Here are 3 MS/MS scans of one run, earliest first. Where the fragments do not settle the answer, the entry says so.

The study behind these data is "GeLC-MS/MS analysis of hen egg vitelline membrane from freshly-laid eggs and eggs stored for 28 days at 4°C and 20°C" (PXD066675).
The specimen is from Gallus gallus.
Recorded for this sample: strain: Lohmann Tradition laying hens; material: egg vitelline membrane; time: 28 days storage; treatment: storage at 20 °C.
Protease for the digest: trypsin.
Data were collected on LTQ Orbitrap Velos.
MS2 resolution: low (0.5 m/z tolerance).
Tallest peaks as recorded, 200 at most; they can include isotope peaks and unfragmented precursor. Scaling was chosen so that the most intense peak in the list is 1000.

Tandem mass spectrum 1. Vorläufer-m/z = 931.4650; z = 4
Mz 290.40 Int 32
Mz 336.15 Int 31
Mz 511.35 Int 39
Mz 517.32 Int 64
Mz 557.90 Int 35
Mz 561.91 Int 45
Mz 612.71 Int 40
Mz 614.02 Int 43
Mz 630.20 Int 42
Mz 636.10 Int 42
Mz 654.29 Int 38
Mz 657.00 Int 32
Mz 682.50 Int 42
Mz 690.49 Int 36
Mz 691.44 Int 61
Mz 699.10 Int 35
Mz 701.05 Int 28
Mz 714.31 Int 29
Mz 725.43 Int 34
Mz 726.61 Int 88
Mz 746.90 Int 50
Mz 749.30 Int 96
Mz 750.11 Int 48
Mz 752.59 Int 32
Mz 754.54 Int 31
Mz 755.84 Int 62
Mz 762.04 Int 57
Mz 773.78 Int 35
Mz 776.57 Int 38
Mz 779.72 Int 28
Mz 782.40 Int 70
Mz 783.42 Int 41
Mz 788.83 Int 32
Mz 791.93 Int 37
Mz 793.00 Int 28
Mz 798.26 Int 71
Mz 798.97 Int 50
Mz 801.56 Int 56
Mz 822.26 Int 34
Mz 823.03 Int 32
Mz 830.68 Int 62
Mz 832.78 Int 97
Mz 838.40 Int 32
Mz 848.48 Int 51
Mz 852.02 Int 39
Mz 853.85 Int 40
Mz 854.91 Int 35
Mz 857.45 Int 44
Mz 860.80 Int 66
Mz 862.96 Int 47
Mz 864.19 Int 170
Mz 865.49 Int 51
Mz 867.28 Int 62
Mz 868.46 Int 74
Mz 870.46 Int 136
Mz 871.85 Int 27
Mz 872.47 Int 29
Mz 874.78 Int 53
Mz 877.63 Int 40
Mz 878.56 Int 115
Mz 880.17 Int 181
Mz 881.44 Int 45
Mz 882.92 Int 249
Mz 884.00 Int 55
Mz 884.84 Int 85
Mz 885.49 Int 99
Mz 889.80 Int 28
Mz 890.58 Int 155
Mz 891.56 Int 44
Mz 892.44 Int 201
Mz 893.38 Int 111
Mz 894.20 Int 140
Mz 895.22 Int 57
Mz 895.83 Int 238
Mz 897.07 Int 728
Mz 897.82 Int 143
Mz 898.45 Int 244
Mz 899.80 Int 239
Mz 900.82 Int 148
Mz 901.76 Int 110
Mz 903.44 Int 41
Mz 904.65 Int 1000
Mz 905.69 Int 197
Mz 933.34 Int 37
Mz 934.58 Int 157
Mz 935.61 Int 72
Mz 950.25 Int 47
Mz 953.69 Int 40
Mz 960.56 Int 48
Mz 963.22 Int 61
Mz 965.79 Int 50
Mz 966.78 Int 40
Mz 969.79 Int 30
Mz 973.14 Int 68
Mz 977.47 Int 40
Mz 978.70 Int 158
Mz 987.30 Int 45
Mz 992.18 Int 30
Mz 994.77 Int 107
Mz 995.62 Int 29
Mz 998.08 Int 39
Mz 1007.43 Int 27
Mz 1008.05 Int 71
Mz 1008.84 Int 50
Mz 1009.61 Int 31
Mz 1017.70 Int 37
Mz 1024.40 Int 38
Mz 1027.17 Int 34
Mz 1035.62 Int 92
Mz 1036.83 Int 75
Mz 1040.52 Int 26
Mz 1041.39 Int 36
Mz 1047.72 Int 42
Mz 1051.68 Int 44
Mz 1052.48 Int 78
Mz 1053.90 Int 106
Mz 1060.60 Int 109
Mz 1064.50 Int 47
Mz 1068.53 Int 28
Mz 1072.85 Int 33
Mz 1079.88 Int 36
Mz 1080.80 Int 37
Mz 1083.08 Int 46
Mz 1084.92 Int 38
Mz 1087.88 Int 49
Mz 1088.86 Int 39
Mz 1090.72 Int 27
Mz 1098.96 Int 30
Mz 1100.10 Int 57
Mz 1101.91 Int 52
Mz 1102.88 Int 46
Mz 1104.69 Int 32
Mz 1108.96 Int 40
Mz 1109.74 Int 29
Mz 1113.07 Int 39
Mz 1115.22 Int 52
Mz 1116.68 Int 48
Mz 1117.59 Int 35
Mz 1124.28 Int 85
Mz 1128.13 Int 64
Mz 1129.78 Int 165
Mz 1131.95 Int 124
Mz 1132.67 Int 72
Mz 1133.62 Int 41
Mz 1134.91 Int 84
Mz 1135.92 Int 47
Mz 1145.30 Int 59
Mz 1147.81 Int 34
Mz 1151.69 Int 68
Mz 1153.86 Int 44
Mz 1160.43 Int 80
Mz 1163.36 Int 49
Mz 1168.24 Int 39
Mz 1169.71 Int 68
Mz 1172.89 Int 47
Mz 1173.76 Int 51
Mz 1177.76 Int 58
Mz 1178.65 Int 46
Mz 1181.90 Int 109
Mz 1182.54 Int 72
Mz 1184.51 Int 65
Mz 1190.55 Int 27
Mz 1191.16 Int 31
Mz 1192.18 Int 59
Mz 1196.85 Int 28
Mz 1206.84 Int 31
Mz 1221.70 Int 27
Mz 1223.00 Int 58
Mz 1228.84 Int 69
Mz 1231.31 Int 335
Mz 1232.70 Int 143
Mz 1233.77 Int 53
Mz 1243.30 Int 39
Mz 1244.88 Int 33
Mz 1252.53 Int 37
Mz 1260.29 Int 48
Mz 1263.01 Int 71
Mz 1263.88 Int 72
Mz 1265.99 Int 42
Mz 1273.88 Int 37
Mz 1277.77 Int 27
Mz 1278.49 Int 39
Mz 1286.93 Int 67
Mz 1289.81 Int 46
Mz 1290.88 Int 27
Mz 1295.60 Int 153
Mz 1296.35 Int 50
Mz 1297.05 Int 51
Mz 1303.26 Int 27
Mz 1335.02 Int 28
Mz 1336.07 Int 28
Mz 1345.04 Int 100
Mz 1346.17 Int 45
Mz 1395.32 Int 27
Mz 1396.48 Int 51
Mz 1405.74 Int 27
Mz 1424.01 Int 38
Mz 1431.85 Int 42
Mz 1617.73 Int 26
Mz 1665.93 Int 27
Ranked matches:
1. HSSLNAAHNTVTFAAGLHEC[+57.0215]GSVVQVTPD[+57.0215]TLIYR - unlikely
Assignments:
726.61: b14^2+
882.92: y15^2+
897.07: b26^3+
934.58: y7
935.61: y7 M+1
1035.62: y8
1053.90: b30^3+
1131.95: b22^2+
1181.90: b23^2+
1231.31: b24^2+
1295.60: b25^2+
1345.04: b26^2+

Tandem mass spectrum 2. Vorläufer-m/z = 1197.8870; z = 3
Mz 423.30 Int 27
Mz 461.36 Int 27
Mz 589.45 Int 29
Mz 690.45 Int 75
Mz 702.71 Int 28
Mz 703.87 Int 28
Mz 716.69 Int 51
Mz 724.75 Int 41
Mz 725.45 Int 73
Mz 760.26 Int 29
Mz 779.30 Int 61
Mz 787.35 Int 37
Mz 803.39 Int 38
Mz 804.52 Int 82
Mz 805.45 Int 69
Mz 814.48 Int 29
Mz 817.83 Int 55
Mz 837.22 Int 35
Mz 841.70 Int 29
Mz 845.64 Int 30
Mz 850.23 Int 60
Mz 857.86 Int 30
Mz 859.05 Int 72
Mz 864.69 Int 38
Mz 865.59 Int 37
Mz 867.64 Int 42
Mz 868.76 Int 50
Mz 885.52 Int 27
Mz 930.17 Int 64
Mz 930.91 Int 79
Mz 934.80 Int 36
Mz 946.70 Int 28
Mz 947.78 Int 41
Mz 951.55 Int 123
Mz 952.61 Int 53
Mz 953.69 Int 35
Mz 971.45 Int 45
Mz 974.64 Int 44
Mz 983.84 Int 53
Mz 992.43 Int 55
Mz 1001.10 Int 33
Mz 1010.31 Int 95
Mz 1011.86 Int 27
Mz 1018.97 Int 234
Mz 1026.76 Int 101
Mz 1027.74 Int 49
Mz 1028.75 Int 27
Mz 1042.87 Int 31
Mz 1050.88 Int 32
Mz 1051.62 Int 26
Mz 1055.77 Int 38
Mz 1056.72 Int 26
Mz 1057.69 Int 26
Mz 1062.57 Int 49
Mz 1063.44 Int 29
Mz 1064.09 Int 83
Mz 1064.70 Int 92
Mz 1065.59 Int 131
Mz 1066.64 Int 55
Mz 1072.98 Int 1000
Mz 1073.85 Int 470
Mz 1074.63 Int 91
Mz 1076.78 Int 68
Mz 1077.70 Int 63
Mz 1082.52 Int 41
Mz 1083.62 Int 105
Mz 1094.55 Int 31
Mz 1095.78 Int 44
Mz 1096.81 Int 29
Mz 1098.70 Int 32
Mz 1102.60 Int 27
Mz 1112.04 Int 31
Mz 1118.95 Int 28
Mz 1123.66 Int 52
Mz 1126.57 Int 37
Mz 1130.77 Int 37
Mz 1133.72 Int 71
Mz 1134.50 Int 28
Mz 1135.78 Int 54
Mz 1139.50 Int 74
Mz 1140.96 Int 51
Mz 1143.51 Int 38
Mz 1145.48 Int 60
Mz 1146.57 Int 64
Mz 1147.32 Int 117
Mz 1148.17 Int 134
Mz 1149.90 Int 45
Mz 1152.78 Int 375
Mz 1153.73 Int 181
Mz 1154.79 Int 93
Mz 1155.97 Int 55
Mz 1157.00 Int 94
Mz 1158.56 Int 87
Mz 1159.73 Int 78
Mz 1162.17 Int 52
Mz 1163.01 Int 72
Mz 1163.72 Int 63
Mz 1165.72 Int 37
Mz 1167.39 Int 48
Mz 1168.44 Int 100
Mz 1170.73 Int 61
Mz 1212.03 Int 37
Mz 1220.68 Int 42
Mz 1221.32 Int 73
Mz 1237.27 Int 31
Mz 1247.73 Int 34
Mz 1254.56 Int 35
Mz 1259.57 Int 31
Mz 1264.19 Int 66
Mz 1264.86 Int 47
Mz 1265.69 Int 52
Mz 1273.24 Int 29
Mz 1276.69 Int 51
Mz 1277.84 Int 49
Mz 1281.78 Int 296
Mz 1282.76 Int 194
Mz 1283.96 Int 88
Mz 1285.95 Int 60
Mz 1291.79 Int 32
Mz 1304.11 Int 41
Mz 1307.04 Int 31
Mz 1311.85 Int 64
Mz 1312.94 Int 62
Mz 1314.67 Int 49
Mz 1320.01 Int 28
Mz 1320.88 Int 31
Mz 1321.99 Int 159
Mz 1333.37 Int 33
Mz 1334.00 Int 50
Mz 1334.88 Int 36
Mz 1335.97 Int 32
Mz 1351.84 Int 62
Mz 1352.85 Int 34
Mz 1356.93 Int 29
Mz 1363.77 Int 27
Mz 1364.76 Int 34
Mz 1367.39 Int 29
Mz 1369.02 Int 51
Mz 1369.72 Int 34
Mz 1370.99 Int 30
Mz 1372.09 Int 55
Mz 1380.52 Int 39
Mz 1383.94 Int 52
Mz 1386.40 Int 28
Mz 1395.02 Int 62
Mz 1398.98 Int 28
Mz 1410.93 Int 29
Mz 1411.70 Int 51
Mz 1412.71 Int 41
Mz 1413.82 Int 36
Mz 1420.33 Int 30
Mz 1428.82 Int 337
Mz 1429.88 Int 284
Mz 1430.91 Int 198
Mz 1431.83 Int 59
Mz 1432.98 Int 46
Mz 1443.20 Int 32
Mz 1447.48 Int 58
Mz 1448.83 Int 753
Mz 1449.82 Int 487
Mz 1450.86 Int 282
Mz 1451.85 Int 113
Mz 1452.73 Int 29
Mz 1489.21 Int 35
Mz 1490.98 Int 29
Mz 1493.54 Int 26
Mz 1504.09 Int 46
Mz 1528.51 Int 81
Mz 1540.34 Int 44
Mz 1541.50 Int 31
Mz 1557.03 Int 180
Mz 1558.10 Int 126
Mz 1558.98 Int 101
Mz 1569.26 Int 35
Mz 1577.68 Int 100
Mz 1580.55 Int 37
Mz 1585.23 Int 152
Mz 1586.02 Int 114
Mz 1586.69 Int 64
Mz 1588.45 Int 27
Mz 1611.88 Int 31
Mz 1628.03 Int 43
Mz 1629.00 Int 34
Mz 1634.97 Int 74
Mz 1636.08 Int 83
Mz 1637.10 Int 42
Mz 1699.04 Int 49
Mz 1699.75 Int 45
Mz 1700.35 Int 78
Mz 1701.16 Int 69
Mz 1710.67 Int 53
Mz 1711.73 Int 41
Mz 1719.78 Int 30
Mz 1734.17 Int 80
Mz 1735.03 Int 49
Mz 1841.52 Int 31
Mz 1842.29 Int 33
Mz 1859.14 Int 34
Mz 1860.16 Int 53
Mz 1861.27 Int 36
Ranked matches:
1. HGLDNYRGYSLGN[+0.9840]WVC[+57.0215]AAKFESNFNTQATNR - probable
Intensity explained: 38%
Protein's organism: Gallus gallus
Residues the ladder does not order: H1-D4, Y6-S10, G12-N13, V15-C16, A28-R31
Assignments:
423.30: b4
461.36: y4
589.45: y5
690.45: y6
804.52: y7
951.55: y8
952.61: y8 M+1
1065.59: y9
1066.64: y9 M+1
1072.98: y18^2+
1147.32: b20-H2O^2+
1152.78: y10
1153.73: y10 M+1
1158.56: y20^2+
1163.72: b10
1276.69: b11
1277.84: b11 M+1
1281.78: y11
1282.76: y11 M+1
1428.82: y12
1429.88: y12 M+1
1448.83: b13
1449.82: b13 M+1
1528.51: y26^2+
1557.03: y13
1558.10: y13 M+1
1585.23: y27^2+
1628.03: y14
1629.00: y14 M+1
1634.97: b14
1636.08: b14 M+1
1699.04: y15

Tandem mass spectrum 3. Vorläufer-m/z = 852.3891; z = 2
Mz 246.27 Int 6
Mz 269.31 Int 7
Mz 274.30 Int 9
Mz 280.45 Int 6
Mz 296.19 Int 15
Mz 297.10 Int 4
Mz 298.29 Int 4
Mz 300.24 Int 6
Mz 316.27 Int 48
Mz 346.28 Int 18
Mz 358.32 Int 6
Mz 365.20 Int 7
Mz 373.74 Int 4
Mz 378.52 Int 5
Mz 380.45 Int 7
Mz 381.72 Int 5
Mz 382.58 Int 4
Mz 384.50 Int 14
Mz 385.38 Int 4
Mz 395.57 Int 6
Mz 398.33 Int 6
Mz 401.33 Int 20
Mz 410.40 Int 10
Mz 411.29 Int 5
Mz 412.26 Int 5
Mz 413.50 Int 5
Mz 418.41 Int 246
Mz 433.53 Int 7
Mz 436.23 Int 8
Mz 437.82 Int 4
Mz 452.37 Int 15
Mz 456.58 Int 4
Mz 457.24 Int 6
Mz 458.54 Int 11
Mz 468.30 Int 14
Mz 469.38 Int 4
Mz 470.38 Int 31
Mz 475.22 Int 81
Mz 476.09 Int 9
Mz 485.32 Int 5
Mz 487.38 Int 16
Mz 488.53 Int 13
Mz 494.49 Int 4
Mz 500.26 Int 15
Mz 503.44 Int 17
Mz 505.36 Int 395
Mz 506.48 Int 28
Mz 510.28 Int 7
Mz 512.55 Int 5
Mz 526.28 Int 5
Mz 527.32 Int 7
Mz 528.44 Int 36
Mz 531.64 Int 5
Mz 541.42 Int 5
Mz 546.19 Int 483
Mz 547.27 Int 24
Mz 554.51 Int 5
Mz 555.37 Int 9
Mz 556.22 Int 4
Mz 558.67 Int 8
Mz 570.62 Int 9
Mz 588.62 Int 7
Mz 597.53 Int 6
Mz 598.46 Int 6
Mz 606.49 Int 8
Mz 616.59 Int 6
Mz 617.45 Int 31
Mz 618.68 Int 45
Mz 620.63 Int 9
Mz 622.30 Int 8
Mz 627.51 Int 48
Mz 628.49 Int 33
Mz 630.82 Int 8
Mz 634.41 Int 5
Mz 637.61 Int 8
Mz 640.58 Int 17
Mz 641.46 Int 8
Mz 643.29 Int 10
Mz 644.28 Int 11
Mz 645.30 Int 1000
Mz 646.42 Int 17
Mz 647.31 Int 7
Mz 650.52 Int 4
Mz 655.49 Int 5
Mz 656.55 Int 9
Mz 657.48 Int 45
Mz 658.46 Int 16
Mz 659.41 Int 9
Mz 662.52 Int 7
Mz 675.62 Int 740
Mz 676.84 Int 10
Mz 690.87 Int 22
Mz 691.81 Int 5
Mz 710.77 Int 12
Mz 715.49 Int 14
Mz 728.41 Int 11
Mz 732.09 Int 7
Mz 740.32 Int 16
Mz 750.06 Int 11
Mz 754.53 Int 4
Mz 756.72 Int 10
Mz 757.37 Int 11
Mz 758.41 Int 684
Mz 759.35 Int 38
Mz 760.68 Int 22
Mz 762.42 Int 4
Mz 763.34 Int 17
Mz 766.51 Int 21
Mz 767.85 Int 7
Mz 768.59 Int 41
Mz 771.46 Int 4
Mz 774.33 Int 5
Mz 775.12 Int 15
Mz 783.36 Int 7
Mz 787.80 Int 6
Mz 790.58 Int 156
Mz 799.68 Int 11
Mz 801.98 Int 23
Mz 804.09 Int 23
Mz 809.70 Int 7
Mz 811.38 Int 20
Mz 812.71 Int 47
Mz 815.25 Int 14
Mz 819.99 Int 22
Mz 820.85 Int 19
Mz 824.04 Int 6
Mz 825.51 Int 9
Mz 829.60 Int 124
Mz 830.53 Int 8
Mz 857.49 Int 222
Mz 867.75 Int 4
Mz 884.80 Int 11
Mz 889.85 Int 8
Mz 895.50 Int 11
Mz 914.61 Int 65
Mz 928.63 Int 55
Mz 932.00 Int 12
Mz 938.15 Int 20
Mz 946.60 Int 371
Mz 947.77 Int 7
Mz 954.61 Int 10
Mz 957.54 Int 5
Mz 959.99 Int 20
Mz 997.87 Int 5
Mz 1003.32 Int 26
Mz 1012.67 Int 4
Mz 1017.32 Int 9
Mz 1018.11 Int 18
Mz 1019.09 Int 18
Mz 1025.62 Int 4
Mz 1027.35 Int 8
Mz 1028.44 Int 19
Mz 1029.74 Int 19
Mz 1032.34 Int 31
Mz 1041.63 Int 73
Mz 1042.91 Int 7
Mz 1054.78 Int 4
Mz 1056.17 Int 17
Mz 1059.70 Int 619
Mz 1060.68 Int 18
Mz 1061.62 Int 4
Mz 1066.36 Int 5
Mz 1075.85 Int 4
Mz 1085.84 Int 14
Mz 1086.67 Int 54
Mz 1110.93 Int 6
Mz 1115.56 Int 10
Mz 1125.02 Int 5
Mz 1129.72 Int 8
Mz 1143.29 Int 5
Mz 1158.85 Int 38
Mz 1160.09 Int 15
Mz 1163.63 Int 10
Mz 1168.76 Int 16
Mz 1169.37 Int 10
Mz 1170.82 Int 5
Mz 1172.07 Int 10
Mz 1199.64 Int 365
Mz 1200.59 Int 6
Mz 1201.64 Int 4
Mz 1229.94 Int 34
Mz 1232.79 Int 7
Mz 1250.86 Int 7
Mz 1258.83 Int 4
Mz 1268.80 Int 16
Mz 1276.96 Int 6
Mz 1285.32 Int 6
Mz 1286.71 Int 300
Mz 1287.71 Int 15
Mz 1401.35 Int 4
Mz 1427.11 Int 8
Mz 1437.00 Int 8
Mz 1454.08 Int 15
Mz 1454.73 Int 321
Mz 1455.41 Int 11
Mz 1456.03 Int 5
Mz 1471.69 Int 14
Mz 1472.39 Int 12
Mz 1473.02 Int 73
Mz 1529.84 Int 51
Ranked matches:
1. C[+39.9949]SDEAVLVGDGLSWGR - possible
Assignments:
401.33: y3-NH3
418.41: y3
475.22: b4
476.09: b4 M+1
505.36: y4
506.48: y4 M+1
546.19: b5
547.27: b5 M+1
617.45: a6
645.30: b6
646.42: b6 M+1
657.48: y6-H2O
658.46: y6-H2O M+1
675.62: y6
758.41: b7
759.35: b7 M+1
790.58: y7
829.60: y8-H2O or a8
857.49: b8
914.61: b9
928.63: y9-H2O
946.60: y9
947.77: y9 M+1
1041.63: y10-H2O
1059.70: y10
1060.68: y10 M+1
1086.67: b11
1158.85: y11
1199.64: b12
1200.59: b12 M+1
1229.94: y12
1286.71: b13
1287.71: b13 M+1
1454.73: b14-H2O
1529.84: b15